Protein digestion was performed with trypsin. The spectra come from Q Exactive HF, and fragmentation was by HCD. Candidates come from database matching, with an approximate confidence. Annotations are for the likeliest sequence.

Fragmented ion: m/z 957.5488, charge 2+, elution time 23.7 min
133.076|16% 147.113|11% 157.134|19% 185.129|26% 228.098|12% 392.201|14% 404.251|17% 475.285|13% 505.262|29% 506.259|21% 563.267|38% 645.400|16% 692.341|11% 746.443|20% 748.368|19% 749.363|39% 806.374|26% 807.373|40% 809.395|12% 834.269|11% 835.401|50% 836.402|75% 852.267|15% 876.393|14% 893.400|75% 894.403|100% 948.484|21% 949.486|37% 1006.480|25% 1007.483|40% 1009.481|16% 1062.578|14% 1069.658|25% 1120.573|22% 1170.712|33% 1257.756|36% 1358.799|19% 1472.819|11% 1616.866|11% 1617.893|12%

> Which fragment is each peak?
147.113 y1
157.134 a2
185.129 b2
404.251 y4
475.285 y5
645.400 y7
746.443 y8
1069.658 y11
1170.712 y12
1257.756 y13
1358.799 y14
1472.819 y15
1616.866 y17

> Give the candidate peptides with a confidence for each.
ALLGSNTSTLPITGLATGVK
Estimated confidence: highly likely
Other contenders: AILGSNTSTLPITGLATGVK (less likely)
Leucine and isoleucine cannot be told apart here.

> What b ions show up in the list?
b2.